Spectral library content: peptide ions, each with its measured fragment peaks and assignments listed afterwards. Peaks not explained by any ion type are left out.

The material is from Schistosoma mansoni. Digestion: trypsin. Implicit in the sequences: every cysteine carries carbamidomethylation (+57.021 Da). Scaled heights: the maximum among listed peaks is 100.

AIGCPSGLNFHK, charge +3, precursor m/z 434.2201
```
110.071 <86%> [immonium H]
120.081 <84%> [immonium F]
129.102 <47%> [y1-H2O]
130.086 <23%> [y1-NH3]
133.043 <11%> [immonium C(cam)]
147.113 <35%> [y1]
157.133 <100%> [a2]
185.128 <15%> [b2]
266.161 <12%> [y2-H2O]
284.170 <18%> [y2]
545.283 <10%> [y4]
715.388 <16%> [y6]
802.420 <26%> [y7]
899.471 <58%> [y8]
```
Match confidence: high, 99%

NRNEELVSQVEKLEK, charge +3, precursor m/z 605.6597
```
129.102 <26%> [y1-H2O]
130.086 <7%> [y1-NH3]
147.113 <10%> [y1]
258.145 <7%> [y2-H2O]
315.167 <4%> [int(VSQ)]
389.240 <7%> [y3]
514.239 <9%> [b4]
517.335 <12%> [y4]
628.365 <5%> [y5-H2O]
643.280 <84%> [b5]
646.378 <17%> [y5]
728.370 <9%> [a6]
745.446 <28%> [y6]
756.364 <100%> [b6]
827.437 <10%> [a7]
855.430 <31%> [b7]
873.502 <11%> [y7]
924.454 <5%> [b8-H2O]
943.501 <3%> [y8-NH3]
960.537 <51%> [y8]
1059.604 <11%> [y9]
1070.524 <8%> [b9]
```
Match confidence: high, 99%

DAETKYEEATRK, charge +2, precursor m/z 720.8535
```
102.055 <6%> [immonium E]
129.102 <46%> [y1-H2O]
136.076 <7%> [immonium Y]
159.077 <10%> [a2]
187.072 <19%> [b2]
604.339 <8%> [y5]
733.385 <26%> [y6]
896.450 <100%> [y7]
1024.546 <14%> [y8]
1125.588 <12%> [y9]
```
Match confidence: high, 99%

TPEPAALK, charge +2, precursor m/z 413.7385
```
70.066 <80%> [immonium P]
74.060 <20%> [a1]
84.045 <15%> [immonium E-H2O]
84.081 <17%> [immonium K-NH3]
86.097 <100%> [immonium L/I]
102.055 <7%> [immonium E]
129.102 <23%> [y1-H2O]
130.086 <10%> [y1-NH3]
147.112 <14%> [y1]
171.113 <7%> [a2]
199.108 <26%> [b2]
240.134 <7%> [int(PAA)]
260.198 <4%> [y2]
363.213 <10%> [y7^2]
499.324 <52%> [y5]
610.358 <3%> [y6-H2O]
628.368 <3%> [y6]
725.416 <3%> [y7]
```
Match confidence: high, 99%